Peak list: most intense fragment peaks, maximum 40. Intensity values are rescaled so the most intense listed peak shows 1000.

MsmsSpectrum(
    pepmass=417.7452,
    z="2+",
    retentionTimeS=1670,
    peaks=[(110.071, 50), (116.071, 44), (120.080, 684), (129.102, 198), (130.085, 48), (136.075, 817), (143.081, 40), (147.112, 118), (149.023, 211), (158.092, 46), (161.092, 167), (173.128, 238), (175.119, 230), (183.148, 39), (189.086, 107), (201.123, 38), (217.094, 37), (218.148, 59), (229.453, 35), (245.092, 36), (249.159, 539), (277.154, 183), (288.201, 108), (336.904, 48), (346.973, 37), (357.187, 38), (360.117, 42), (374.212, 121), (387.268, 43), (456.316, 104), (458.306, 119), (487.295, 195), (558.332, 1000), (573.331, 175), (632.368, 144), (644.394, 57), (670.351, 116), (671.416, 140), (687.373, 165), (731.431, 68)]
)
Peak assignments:
- y1 +R, 175.119
- y3 +AQ, 374.212
- y4 +L, 487.295
- y5 +A, 558.332
- y6 +L, 671.416
- b2 +YL, 277.154
- y1-NH3, 158.092
- y3-NH3, 357.187
- a2, 249.159
- imm. Y, 136.075
Ranking:
#1 YLALAQR - 99%
Modified residues: none | Theoretical neutral mass: 833.4759 Da | Mass error: -0.1 ppm | Share of listed intensity explained: 49% | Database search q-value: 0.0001 | From protein: Iron-sulfur cluster carrier protein (VC_1037, Q9KT68) | Residues: 354-360 | Order not shown by the fragments: A5-Q6

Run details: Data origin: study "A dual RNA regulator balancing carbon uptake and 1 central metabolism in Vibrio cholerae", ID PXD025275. This sample is of Vibrio cholerae O1 biovar El Tor str. N16961 origin. Co-immunoprecipitation proteomics to identify proteins binding the small protein VcdP in Vibrio cholerae. Wild-type cells carrying an empty vector control or a SPA-tagged VcdP over-expression plasmid were pulled down with anti-FLAG antibody, in three replicates each. Recorded for this sample: material: cell lysate immunoprecipitate; genotype: wild type with empty vector control; treatment: anti-FLAG pull-down; medium: LB; time: mid-log phase. Digestion was done with trypsin. Spectra were recorded on Q Exactive Plus using HCD fragmentation.